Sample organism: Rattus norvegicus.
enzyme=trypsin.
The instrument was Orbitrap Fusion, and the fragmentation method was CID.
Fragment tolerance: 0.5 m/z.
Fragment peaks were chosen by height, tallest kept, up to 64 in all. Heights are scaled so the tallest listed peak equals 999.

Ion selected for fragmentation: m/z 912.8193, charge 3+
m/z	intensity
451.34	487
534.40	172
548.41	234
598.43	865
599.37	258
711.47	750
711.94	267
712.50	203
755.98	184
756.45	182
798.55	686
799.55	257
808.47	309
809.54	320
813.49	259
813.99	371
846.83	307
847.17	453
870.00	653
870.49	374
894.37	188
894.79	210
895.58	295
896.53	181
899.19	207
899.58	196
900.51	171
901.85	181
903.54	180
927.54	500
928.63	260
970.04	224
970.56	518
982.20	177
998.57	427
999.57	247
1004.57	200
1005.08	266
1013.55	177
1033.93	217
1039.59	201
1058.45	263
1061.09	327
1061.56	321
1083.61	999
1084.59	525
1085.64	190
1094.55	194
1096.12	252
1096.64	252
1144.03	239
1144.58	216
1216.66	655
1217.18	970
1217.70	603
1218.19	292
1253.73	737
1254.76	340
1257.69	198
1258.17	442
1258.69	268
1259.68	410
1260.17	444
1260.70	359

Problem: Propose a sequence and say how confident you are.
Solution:
1. (+304.21)-GYTSWAIGLSVADLAESIM(+15.99)K(+304.21) - 0.99

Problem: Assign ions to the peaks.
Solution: y1 451.34, y2 598.43, y2 M+1 599.37, y3 711.47, b12^2+ 755.98, y4 798.55, y4 M+1 799.55, b13^2+ 813.49, b14^2+ 870.00, b5 899.58, y5 927.54, y5 M+1 928.63, b16^2+ 970.04, b6 970.56, y6 998.57, y6 M+1 999.57, b17^2+ 1013.55, b18-H2O^2+ 1061.09, b7 1083.61, b7 M+1 1084.59, b9 1253.73, b9 M+1 1254.76

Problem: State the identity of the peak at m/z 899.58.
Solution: m/z 899.58, ion b5, the first 5 residues (GYTSW), charge 1+.

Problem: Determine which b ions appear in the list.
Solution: b5, b6, b7, b9, b12, b13, b14, b16 and b17.

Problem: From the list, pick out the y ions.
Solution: y1, y2, y3, y4, y5 and y6.

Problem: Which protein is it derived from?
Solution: L-lactate dehydrogenase A chain (Ldha, P04642), residues 246 to 265; number of other genes with the same peptide: 2.